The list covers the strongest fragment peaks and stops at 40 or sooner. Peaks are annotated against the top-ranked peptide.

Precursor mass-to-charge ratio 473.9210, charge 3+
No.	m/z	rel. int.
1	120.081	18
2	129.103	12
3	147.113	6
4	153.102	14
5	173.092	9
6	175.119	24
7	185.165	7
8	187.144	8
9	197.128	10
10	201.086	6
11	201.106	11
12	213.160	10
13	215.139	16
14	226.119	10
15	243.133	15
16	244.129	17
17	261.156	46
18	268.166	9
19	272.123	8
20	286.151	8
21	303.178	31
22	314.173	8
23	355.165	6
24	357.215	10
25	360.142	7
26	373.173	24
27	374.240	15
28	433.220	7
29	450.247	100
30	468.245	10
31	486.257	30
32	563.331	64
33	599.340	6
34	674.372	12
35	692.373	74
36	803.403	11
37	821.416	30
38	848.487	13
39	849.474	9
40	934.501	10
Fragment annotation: imm(F) = 120.081, internal-TA = 173.092, y1 = 175.119, a2 = 187.144, b2-H2O = 197.128, internal-AE = 201.086, b2 = 215.139, internal-TAA-H2O = 226.119, internal-EL = 243.133, internal-TAA = 244.129, b3-H2O = 268.166, internal-AAE = 272.123, y2-NH3 = 286.151, y2 = 303.178, internal-AEL = 314.173, b4 = 357.215, internal-TAAE = 373.173, y3-NH3 = 433.220, y3 = 450.247, precursor-NH3^3+ = 468.245, b5 = 486.257, y4 = 563.331, b6 = 599.340, y5 = 692.373, y6-H2O = 803.403, y6 = 821.416, y7 = 934.501
Putative peptide: ITAAELEELFQR
Estimated confidence: confident
Elemental formula: C63H102N16O21 | Matched intensity: 77% | Backbone bonds with an ion: 9 of 11 | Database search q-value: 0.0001 | Order taken from the database: I1-T2

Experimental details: Organisms in this study: Spodoptera frugiperda and Trichoplusia ni. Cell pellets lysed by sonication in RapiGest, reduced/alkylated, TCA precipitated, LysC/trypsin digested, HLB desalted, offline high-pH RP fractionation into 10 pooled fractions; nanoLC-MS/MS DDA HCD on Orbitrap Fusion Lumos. Enzyme: trypsin. Note that fragments of known charge are reported as if singly charged.